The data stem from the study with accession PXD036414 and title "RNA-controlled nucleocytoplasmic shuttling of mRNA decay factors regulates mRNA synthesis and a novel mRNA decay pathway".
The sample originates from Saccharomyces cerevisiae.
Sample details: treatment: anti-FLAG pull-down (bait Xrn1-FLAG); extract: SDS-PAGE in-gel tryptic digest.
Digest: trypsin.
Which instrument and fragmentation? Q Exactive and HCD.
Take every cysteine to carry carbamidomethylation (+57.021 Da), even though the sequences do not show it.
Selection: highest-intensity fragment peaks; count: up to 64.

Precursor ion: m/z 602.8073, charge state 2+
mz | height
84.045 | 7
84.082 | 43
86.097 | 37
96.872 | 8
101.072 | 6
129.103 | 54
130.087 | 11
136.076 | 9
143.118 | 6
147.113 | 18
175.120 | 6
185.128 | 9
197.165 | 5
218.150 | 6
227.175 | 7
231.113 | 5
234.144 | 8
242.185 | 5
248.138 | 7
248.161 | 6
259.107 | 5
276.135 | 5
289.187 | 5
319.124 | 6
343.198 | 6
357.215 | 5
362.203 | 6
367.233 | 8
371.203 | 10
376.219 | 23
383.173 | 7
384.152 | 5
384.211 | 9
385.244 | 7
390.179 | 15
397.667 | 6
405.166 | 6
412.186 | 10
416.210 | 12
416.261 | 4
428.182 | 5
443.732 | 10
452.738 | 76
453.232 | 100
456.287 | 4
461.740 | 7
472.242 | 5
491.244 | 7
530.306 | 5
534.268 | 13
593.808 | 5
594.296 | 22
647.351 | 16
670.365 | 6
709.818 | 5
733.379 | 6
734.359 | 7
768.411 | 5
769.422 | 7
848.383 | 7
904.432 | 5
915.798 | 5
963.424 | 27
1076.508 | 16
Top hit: KLDDLEENTK (prob. 99%)
Modifications: none; Elemental formula: C50H85N13O21; Calculated mass: 1203.5983 Da; Intensity explained: 36%; Cleavages seen: 8 of 9; Source protein: Vacuolar transporter chaperone 3 complex subunit 3 (VTC3, Q02725); Stretches of unproven order: L5-E6
Marked peaks:
  84.045 Imm-E-H2O
  84.082 Imm-K-NH3
  86.097 Imm-L/I
  129.103 y1-H2O
  130.087 y1-NH3
  147.113 y1
  242.185 b2
  248.161 y2
  357.215 b3
  362.203 y3
  472.242 b4
  491.244 y4
  593.808 precursor-H2O 2+
  594.296 precursor-NH3 2+
  733.379 y6
  848.383 y7
  963.424 y8
  1076.508 y9